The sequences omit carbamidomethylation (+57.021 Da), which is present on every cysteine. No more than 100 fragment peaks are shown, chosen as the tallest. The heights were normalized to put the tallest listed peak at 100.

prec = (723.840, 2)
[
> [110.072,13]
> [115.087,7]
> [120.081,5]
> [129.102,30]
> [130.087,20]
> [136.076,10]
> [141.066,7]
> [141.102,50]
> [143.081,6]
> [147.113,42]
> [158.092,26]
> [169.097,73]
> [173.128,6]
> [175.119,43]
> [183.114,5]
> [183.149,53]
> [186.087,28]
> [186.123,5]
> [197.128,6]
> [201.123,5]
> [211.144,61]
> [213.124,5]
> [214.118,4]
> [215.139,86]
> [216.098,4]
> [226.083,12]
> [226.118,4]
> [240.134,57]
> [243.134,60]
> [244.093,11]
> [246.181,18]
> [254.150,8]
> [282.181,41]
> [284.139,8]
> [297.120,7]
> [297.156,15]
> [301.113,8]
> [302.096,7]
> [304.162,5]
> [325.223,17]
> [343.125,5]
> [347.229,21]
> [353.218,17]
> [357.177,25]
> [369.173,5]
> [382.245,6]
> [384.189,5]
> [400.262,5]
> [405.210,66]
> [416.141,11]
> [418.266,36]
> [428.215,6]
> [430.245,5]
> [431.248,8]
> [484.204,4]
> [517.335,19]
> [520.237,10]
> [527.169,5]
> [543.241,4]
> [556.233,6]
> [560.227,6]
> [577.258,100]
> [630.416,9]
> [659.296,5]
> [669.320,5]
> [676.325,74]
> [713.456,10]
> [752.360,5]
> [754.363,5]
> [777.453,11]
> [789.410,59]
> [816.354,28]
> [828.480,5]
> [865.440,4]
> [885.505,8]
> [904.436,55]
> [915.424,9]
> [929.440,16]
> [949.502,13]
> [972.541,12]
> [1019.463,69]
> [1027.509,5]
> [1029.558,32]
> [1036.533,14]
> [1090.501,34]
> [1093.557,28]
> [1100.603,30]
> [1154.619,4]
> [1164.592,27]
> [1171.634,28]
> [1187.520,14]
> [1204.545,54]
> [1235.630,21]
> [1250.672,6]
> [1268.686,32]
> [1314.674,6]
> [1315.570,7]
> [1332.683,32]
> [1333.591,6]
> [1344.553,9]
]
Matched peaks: 158.092 [y1-NH3]; 175.119 [y1]; 215.139 [a2]; 243.134 [b2]; 301.113 [int(NAD)]; 302.096 [int(ADD)]; 304.162 [y2]; 357.177 [b3]; 405.210 [y3]; 416.141 [int(NADD)]; 428.215 [b4]; 520.237 [y4]; 543.241 [b5]; 560.227 [y5-NH3]; 577.258 [y5]; 659.296 [y6-NH3]; 676.325 [y6]; 789.410 [y7]; 904.436 [y8]; 1019.463 [y9]; 1090.501 [y10]; 1187.520 [y11-NH3]; 1204.545 [y11]; 1315.570 [y12-H2O]; 1333.591 [y12]
Assignment: LENADDLVGDTER
Chance of being right: 99%
PTMs: none
Monoisotopic mass: 1445.6634 Da
Observed mass: 1445.665 Da

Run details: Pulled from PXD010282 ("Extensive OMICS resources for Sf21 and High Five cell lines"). Species in the dataset: Spodoptera frugiperda and Trichoplusia ni. Sample details: strain: Sf21; material: cells; extract: tryptic peptides, high pH reversed-phase prefractionated; method: MaxQuant Andromeda peak list, HCD FTMS. The digesting enzyme was trypsin. Fragment m/z values are singly charged equivalents where a charge could be assigned, and as recorded otherwise.